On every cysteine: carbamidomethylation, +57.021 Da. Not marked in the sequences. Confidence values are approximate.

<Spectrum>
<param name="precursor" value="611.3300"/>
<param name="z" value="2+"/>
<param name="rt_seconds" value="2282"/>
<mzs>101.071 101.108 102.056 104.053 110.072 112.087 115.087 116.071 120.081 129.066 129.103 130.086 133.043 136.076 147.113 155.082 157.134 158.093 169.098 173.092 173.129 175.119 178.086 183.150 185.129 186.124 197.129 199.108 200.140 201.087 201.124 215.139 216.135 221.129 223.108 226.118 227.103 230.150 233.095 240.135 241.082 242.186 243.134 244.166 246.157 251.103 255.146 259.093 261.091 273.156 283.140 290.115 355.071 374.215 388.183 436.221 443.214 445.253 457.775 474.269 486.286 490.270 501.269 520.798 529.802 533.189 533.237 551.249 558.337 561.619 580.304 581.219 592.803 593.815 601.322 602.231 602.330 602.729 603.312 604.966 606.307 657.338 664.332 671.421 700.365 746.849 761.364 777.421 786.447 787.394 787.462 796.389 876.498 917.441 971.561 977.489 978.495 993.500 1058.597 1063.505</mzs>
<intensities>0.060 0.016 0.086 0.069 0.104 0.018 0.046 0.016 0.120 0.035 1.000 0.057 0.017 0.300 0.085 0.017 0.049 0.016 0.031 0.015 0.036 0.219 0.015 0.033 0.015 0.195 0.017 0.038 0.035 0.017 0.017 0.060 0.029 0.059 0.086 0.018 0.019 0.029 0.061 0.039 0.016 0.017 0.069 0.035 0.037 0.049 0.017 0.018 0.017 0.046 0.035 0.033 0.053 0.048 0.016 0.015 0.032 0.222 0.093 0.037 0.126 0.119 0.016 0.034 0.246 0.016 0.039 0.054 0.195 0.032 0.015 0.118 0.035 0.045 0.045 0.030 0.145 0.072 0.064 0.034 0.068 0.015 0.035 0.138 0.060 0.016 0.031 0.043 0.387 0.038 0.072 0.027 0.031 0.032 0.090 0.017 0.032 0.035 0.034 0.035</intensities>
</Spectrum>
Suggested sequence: YSGKDLIAQAR
P(correct): 0.90
Formula: C53H88N16O17; Monoisotopic mass: 1220.6513 Da; Error: -4.8 ppm; Share of listed intensity explained: 47%; Bonds covered: 10 of 10; Observed mass: 1220.645 Da; Order not fixed by the main ion series: none
Assigned peaks: Q immonium at 101.071; K immonium at 101.108; R-NH3 immonium at 112.087; Y immonium at 136.076; internal IA-CO at 157.134; y1-NH3 at 158.093; y1 at 175.119; internal IA at 185.129; internal GK at 186.124; a2 at 223.108; b2-H2O at 233.095; y2 at 246.157; b2 at 251.103; internal SGK-H2O at 255.146; internal SGK at 273.156; b3-H2O at 290.115; y3 at 374.215; internal SGKD at 388.183; b4 at 436.221; y4 at 445.253; y8++ at 457.775; y9++ at 486.286; y10-H2O++ at 520.798; y10++ at 529.802; b5-H2O at 533.237; b5 at 551.249; y5 at 558.337; p-H2O++ at 602.330; b6 at 664.332; y6 at 671.421; b7 at 777.421; y7 at 786.447; y9 at 971.561; y10 at 1058.597

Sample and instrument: This sample is of Homo sapiens origin. Sample conditions: strain: K562; material: nuclear fraction; extract: total protein; method: nanoLC-MS/MS Q Exactive Plus, data-dependent. Fragmentation was carried out by HCD.